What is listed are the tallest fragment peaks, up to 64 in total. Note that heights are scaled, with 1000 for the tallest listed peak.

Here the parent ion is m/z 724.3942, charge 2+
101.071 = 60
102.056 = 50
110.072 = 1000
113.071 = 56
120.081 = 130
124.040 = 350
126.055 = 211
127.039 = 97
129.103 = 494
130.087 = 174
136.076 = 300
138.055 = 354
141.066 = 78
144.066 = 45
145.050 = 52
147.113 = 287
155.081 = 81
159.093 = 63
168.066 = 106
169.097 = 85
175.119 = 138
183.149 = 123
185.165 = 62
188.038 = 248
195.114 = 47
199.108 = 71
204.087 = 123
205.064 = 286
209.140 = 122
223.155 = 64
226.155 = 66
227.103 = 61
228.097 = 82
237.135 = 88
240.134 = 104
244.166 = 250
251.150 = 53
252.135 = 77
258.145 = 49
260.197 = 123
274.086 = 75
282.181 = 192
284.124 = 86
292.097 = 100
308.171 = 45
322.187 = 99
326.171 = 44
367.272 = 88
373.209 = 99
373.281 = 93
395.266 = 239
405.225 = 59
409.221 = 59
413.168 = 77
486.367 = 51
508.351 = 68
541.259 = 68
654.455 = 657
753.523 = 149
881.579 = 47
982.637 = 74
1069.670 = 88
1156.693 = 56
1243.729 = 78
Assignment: GM(+15.99)SSSTQVPALIIK (prob. 99%)
PTMs: oxidation on M2 | Chemical formula: C62H110N16O21S | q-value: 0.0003 | Order not shown by the fragments: G1-M2, P9-A10
Ions assigned: 101.07 (immonium Q), 129.10 (y1-H2O), 130.09 (y1-NH3), 141.07 (b2-CH4SO), 147.11 (y1), 205.06 (b2), 228.10 (b3-CH4SO), 260.20 (y2), 274.09 (b3-H2O), 282.18 (internal PAL), 292.10 (b3), 373.28 (y3), 395.27 (internal PALI), 486.37 (y4), 508.35 (internal PALII), 654.46 (y6), 753.52 (y7), 881.58 (y8), 982.64 (y9), 1069.67 (y10), 1156.69 (y11), 1243.73 (y12)

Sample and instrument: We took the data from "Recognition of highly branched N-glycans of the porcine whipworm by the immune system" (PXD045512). This one is from Trichuris suis. The enzyme used for digestion was trypsin. Instrument for these spectra: Q Exactive.